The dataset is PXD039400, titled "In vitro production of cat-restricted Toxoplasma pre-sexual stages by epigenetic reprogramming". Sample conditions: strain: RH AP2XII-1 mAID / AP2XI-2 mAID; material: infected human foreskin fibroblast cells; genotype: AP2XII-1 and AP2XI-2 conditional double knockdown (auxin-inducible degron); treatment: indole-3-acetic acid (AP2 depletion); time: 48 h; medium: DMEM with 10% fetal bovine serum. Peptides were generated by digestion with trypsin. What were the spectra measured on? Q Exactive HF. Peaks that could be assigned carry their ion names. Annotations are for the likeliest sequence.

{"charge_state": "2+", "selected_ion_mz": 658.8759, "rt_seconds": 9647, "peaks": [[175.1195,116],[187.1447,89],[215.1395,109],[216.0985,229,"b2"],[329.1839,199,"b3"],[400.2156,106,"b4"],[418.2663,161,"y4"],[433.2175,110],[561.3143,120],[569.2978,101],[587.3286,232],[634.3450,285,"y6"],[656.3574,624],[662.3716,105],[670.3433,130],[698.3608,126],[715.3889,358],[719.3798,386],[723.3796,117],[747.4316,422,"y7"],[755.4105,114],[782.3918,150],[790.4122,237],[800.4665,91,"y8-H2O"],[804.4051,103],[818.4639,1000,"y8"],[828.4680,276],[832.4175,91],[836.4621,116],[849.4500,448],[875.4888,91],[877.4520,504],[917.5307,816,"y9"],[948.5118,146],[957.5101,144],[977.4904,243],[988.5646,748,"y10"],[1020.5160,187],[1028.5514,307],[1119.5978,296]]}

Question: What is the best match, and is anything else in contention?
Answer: TNLAVALTDLGTK
Confidence: very high, 99%

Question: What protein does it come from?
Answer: Probable UDP-N-acetylglucosamine--peptide N-acetylglucosaminyltransferase SPINDLY (BN1205_020750, B6KDM8, Toxoplasma gondii), residues 244 to 256.